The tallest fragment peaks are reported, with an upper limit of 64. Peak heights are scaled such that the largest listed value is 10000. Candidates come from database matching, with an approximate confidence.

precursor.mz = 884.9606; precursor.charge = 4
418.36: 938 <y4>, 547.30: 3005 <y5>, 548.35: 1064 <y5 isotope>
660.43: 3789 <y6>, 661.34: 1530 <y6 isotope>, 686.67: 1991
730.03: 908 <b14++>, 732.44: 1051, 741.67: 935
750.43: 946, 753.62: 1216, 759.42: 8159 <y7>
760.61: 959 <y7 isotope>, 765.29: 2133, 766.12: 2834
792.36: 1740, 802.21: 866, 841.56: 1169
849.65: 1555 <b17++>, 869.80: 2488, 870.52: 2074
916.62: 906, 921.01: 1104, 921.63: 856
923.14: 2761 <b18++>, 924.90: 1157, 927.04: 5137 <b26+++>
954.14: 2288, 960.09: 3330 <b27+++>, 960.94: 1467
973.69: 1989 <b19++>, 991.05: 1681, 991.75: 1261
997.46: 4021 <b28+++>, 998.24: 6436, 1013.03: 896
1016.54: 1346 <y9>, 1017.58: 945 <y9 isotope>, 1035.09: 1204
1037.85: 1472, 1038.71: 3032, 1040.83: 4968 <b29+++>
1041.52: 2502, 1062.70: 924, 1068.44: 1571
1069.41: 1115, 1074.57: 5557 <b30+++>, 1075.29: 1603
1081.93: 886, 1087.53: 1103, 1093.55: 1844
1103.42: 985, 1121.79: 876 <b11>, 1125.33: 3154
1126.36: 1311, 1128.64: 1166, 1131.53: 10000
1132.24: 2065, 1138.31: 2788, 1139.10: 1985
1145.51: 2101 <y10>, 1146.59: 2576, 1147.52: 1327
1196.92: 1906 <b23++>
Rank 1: GPVKTDTVLPIHAEAPAFTEMSVEQEVLETGIK
Estimated probability: 0.99
Molecular formula: C157H254N38O52S; Monoisotopic mass: 3535.8120 Da; Precursor mass error: +0.4 ppm; Explained intensity: 41%; Bonds covered: 12 of 32; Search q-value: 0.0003; Precursor neutral mass: 3535.813 Da

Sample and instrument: Biological source: Magallana gigas. Conditions of this sample: material: gill mitochondria; extract: phosphoprotein-enriched mitochondrial proteins. Proteins were proteolysed with trypsin. The fragment scans are low resolution (about ±0.5 m/z).